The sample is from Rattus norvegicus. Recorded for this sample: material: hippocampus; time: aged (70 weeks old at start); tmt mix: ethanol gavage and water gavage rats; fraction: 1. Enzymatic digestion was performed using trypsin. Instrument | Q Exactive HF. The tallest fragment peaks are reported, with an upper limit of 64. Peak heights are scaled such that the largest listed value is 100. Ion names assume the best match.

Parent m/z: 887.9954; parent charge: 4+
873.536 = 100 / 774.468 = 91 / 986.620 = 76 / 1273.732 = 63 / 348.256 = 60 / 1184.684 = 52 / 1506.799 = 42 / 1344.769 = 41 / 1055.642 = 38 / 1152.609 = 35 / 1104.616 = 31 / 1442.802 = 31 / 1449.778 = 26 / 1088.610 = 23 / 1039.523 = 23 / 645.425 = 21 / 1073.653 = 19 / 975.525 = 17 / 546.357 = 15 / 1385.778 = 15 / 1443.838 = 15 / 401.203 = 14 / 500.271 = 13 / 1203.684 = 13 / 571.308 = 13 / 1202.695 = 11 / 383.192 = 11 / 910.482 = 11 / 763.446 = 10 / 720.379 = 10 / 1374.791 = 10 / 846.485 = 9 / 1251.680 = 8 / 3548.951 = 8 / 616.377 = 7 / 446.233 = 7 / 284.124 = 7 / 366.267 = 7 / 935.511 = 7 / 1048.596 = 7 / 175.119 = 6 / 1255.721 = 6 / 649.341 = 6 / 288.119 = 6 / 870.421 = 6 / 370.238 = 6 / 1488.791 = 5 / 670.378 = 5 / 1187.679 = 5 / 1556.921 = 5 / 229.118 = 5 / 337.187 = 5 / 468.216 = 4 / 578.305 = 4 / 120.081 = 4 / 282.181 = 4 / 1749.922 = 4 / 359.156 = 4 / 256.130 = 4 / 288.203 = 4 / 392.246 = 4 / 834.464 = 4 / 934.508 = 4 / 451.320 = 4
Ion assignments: 175.119 is y(1); 288.203 is y(2); 616.377 is y(5); 763.446 is y(6); 910.482 is y(7); 1039.523 is y(8); 1152.609 is y(9); 1251.680 is y(10); 1449.778 is y(12); 1506.799 is y(13); 1749.922 is y(16); 546.357 is b(3); 645.425 is b(4); 774.468 is b(5); 873.536 is b(6); 986.620 is b(7); 1073.653 is b(8); 1202.695 is b(9); 1273.732 is b(10); 1344.769 is b(11); 1443.838 is b(12); 1556.921 is b(13); 846.485 is y(7)-64; 975.525 is y(8)-64; 1088.610 is y(9)-64; 1187.679 is y(10)-64; 1385.778 is y(12)-64; 1442.802 is y(13)-64; 1488.791 is y(13)-18; 1055.642 is b(8)-18; 1184.684 is b(9)-18; 1255.721 is b(10)-18; 348.256 is a(1); 3548.951 is prec; 229.118 is int. VE; 256.130 is int. GPT; 288.119 is int. SEA; 359.156 is int. SEAA; 401.203 is int. LSEA; 120.081 is imm(F)
Rank 1: [TMTpro]-AGIVEVLSEAAVIAATGSVGPTVLEM[Oxidation]FNTLLR
ID confidence: secure
PTMs: a TMTpro tag on the N-terminus and oxidation on M26
Formula: C152[13C]7H267N37[15N]2O49S
Theoretical neutral mass: 3547.9496 Da
Error: +0.8 ppm
Matched intensity: 83%
Source protein: EFR3 homolog B (Efr3b, A0A8I5ZM57)
Location: 310-341
Species: Rattus norvegicus
Neutral mass: 3547.952 Da
Residues whose order the peaks leave open: A1-I3, A14-T16, G17-V19, P21-T22, N28-L30